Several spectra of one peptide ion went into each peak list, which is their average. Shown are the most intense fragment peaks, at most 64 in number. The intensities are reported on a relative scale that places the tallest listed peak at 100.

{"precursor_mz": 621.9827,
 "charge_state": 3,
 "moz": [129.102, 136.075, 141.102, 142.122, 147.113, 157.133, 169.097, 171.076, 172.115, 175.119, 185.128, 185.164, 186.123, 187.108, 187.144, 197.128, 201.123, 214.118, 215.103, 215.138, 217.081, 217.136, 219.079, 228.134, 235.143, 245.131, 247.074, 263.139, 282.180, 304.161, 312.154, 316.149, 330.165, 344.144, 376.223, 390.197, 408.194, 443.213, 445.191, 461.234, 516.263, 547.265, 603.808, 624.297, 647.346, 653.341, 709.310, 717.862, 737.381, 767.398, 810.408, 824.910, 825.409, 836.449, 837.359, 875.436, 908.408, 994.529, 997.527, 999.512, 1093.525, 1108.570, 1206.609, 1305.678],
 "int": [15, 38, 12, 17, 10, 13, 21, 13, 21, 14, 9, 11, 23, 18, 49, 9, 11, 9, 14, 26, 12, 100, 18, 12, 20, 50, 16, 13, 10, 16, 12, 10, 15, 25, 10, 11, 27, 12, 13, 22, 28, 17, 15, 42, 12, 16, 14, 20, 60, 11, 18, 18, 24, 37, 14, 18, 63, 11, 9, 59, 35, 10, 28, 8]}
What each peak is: {"y7": 908.408, "a2": 187.144, "b2": 215.138, "y13 2+": 825.409, "y2": 304.161, "b3": 330.165, "y5": 709.310, "y1": 175.119, "b3-H2O": 312.154, "b2-H2O": 197.128}
First choice: ITDVEVLK[+58.0055]AQFEEER
How sure: 0.99
Modifications: carboxymethylation on K8; Elemental formula: C81H130N20O30; Theoretical neutral mass: 1862.9262 Da; Intensity explained: 18%; Backbone bonds with an ion: 6 of 14; Source protein: Elongation factor Ts (tsf, P0A6P1); Residues the ladder does not order: I1-T2, V4-K8, A9-Q10, F11-E13

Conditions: The sample comes from Escherichia coli. The method of fragmentation was HCD.